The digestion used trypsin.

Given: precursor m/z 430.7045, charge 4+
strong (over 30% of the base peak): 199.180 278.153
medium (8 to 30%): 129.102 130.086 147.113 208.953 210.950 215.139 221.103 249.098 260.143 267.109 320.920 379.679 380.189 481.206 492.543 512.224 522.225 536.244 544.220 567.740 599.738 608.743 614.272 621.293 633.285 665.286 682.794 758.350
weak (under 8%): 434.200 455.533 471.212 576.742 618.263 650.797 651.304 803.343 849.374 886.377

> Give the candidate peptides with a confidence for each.
IIEHM(ox)NAHHVEDMK (99%)

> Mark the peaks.
129.102 (y1-H2O) | 130.086 (y1-NH3) | 147.113 (y1) | 199.180 (a2) | 249.098 (int. EH-H2O) | 260.143 (y2-H2O) | 267.109 (int. EH) | 278.153 (y2) | 379.679 (y6^2+) | 455.533 (y11^3+) | 481.206 (int. HVED) | 522.225 (y4) | 536.244 (y13^3+) | 614.272 (y10^2+) | 621.293 (y5) | 650.797 (y11-CH4SO^2+) | 651.304 (y11-CH4SO^2+ isotope) | 682.794 (y11^2+) | 758.350 (y6)